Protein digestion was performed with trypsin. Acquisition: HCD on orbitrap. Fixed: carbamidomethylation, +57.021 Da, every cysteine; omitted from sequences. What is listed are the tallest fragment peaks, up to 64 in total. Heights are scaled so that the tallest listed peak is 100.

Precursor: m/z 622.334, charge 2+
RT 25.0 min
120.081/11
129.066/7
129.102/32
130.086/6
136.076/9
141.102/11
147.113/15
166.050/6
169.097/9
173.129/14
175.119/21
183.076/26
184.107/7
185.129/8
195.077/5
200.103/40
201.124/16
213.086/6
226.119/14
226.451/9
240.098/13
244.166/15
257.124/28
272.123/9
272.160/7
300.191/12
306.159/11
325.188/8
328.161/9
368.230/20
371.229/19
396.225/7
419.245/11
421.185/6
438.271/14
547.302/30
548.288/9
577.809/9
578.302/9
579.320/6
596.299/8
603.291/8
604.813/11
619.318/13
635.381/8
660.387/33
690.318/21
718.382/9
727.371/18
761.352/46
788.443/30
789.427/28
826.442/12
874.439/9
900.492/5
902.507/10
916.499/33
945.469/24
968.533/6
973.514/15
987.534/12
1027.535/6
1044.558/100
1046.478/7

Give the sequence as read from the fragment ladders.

Precursor m/z = 622.334, charge = 2+, neutral mass = 1242.653 Da.

y ions in order from the C-terminus, measured from water plus a proton (19.018):
y1 175.119: +156.101 = R
y2 306.159: +131.040 = M
y3 419.245: +113.086 = L/I
y4 547.302: +128.057 = Q
y5 660.387: +113.085 = L/I
y6 788.443: +128.056 = Q
y7 916.499: +128.056 = Q
y8 987.534: +71.035 = A
y9 1044.558: +57.024 = G
Gap between the last y ion and the whole peptide (MH+): 199.10 = perhaps A + Q (order unknown)

b fragments, read from the N-terminus, starting with one proton (1.007):
b2 200.103: +199.096 = perhaps A + Q (order unknown)
b3 257.124: +57.021 = G
b4 328.161: +71.037 = A

Together the steps give [gap 199.096]GAQQLQLMR, with each open stretch written as its mass. Each L may be isoleucine.

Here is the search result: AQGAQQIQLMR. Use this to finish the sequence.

The gap of 199.096 is AQ, calculated 199.096.
Total: 1242.650 Da calculated, 1242.653 Da from the precursor.

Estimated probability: 0.99
Peak identities: y9+ at 1044.56, b2+ at 200.10, y5+ at 660.39, y7+ at 916.50, y4+ at 547.30, y6+ at 788.44, b3+ at 257.12, b2-NH3+ at 183.08, y1+ at 175.12, b3-NH3+ at 240.10, y8+ at 987.53, y3+ at 419.25, y2+ at 306.16, y10-NH3++ at 578.30, b4+ at 328.16, internal-GA at 129.07, y9-NH3+ at 1027.54